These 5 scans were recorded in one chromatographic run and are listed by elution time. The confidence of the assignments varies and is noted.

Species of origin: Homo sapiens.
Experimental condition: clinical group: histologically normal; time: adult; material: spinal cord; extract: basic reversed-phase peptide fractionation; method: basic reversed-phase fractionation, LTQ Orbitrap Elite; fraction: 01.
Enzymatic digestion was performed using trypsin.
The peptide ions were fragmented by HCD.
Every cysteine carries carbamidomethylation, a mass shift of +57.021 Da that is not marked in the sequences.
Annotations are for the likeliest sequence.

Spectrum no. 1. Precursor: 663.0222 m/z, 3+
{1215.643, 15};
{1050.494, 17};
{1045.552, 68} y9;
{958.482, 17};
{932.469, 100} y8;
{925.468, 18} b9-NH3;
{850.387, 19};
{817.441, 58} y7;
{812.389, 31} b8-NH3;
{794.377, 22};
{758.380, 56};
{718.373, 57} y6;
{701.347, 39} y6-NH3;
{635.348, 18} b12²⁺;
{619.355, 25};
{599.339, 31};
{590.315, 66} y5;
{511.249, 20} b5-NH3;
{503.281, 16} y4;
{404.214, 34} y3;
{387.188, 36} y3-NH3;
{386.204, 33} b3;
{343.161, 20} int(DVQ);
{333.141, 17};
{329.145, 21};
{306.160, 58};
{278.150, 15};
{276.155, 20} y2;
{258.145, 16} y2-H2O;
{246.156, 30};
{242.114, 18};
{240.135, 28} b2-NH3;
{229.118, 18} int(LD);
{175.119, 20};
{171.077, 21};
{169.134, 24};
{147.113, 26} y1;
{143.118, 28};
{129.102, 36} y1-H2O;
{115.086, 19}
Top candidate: QKEAASR(cit)GILDVQSVQEK
Confidence: 0.70
Could also be: Q(deam)KEAASRGILDVQSVQEK, 0.25

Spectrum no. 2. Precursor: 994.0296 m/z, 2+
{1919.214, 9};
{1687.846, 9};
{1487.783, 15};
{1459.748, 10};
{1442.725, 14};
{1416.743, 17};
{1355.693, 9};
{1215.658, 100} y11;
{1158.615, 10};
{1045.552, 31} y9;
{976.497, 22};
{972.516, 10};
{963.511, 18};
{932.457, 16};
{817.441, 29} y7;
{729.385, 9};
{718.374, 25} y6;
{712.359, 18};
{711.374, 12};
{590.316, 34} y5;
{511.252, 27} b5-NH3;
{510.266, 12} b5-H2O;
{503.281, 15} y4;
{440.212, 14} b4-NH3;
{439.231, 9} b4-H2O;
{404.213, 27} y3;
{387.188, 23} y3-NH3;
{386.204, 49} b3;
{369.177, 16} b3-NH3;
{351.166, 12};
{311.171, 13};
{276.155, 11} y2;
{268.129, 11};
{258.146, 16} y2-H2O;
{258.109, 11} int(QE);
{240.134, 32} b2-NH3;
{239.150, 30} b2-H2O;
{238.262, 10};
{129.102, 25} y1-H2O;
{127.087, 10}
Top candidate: QKEAASR(cit)GILDVQSVQEK
Confidence: 0.98
Formula: C83H143N25O31 | Theoretical neutral mass: 1986.0382 Da | Intensity explained: 68%

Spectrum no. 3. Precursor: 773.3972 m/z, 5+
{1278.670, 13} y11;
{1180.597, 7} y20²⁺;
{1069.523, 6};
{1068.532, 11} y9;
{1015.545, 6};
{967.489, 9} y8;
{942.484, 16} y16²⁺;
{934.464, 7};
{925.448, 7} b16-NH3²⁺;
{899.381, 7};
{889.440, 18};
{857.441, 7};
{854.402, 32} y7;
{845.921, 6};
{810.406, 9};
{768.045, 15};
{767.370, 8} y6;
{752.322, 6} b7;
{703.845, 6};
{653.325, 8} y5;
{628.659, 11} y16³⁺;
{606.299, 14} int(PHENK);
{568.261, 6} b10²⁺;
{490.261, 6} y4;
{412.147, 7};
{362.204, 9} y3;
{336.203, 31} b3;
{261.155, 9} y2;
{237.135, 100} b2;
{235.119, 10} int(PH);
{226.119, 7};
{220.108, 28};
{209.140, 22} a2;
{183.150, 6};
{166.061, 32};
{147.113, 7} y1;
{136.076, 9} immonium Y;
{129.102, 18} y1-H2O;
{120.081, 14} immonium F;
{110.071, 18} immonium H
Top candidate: VHVGDEDFVHLRVFQ(deam)SLPHENKPLTLSNYQTNK
Confidence: 0.90
Formula: C173H264N48O53 | Theoretical neutral mass: 3861.9438 Da | Intensity explained: 71%

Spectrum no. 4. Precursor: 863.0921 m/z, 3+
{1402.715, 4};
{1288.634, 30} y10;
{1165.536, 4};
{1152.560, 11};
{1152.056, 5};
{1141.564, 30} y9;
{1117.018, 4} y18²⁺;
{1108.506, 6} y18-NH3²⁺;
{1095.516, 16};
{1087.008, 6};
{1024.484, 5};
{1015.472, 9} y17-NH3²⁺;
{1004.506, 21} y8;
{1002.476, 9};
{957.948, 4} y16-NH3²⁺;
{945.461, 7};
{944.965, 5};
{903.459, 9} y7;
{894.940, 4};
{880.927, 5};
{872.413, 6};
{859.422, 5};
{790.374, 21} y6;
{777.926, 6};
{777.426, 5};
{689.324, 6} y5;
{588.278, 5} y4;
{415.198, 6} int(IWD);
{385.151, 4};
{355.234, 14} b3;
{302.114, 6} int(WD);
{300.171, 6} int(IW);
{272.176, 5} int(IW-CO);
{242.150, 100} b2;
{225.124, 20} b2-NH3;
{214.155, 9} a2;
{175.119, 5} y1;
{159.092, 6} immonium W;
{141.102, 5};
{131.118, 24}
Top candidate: LQIWDTAGQ(deam)ERFHTITTSYYR
Confidence: 0.85
Could also be: LQIWDTAGQER(cit)FHTITTSYYR, 0.10
Formula: C117H171N31O36 | Theoretical neutral mass: 2586.2503 Da | Intensity explained: 70%

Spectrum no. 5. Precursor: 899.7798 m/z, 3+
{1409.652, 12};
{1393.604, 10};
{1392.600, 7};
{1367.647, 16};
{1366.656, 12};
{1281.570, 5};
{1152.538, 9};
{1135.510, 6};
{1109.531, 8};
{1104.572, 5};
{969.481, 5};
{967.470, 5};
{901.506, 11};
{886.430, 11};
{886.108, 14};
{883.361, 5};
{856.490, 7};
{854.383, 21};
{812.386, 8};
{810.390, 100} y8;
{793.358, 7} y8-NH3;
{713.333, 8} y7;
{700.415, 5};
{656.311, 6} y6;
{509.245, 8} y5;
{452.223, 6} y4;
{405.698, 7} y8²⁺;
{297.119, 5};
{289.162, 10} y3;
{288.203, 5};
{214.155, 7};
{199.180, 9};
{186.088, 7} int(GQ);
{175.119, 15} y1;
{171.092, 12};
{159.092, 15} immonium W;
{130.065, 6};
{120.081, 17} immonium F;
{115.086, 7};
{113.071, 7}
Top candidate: (ac)-GRGLSLSRFSWGAEGQRPGFGYGGR
Confidence: 0.90
Formula: C119H177N39O34 | Theoretical neutral mass: 2696.3320 Da | Intensity explained: 46%